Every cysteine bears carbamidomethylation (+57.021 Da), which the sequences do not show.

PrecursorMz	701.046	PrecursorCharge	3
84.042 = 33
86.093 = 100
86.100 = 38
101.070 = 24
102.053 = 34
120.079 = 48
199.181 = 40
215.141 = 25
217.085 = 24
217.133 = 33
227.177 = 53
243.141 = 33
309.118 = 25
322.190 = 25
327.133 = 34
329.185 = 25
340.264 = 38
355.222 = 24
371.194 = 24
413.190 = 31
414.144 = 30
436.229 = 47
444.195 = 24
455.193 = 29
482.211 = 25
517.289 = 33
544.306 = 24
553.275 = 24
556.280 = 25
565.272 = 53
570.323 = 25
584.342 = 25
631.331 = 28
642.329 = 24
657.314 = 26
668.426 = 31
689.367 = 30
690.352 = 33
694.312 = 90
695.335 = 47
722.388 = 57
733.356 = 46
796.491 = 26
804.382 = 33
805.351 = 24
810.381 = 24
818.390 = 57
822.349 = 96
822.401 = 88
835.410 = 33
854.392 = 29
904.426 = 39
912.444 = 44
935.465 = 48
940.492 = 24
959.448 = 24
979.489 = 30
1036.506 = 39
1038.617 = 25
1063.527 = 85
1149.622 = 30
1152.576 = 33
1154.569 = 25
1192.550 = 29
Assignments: 322.190: y2 +FR | 436.229: y3 +N | 565.272: y4 +E | 694.312: y5 +E | 935.465: y7 +LQ | 1063.527: y8 +Q | 1192.550: y9 +E | 227.177: b2 +LL | 340.264: b3 +L | 668.426: b6 +LQS | 796.491: b7 +Q | 1038.617: b9 +LE | 805.351: y6-NH3 | 199.181: a2 | 371.194: internal QLE | 101.070: imm Q | 120.079: imm F
Likeliest peptide: LLLLQSQLEQLQEENFR
Posterior probability: 0.99
Modified residues: none; Chemical formula: C93H153N25O30; Share of listed intensity explained: 30%; Backbone bonds with an ion: 11 of 16; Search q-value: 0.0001; Organism: Homo sapiens; Measured neutral mass: 2100.116 Da; Residues the ladder does not order: L4-S6, L11-Q12, F16-R17

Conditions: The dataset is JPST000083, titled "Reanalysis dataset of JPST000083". Derived from Homo sapiens. The digest was prepared with trypsin. Analysis was carried out on TripleTOF 5600.